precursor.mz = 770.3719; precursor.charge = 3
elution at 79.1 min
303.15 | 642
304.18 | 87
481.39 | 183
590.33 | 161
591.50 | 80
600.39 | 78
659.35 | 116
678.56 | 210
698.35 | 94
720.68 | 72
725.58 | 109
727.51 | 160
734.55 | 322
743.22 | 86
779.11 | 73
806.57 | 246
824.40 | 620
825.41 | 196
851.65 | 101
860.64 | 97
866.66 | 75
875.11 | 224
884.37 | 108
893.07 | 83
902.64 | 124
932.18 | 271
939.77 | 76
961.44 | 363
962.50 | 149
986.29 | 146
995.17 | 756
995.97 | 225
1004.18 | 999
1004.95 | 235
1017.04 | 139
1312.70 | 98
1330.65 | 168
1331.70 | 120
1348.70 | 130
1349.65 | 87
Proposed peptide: EFGINHGFMTTIHAYTADQR - 90%
Theoretical neutral mass: 2308.0695 Da | Bonds covered: 10 of 19 | From protein: Glyceraldehyde-3-phosphate dehydrogenase (gap, Q602B4) | Measured neutral mass: 2308.094 Da | Residues the ladder does not order: E1-F2, G7-I12, T16-D18, Q19-R20
Peaks accounted for: 303.15 (y2); 481.39 (y8(2+)); 590.33 (y5); 591.50 (y5 iso1); 659.35 (y17(3+)); 678.56 (y18(3+)); 698.35 (b6); 734.55 (b13-18(2+)); 743.22 (b13(2+)); 779.11 (b14(2+)); 806.57 (y14(2+)); 824.40 (y7); 825.41 (y7 iso1); 851.65 (b15-18(2+)); 860.64 (b15(2+)); 866.66 (y15-17(2+)); 875.11 (y15(2+)); 884.37 (b8-18); 932.18 (y16(2+)); 961.44 (y8); 962.50 (y8 iso1); 995.17 (b18-18(2+)); 1004.18 (b18(2+)); 1017.04 (y18(2+)); 1330.65 (b12-18); 1331.70 (b12-18 iso1); 1348.70 (b12); 1349.65 (b12 iso1)

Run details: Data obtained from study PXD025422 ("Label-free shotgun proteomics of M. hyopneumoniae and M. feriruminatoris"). Species listed for the study: Mesomycoplasma hyopneumoniae 232 and Mycoplasma feriruminatoris. Sample conditions: strain: 232; material: cells; medium: Hayflick medium without glucose with 0.5% sodium pyruvate; time: 48 h growth. The protein sample was treated with trypsin for digestion. These are CID spectra acquired on LTQ Orbitrap Velos. Low-resolution MS/MS; allow 0.5 m/z on fragment masses.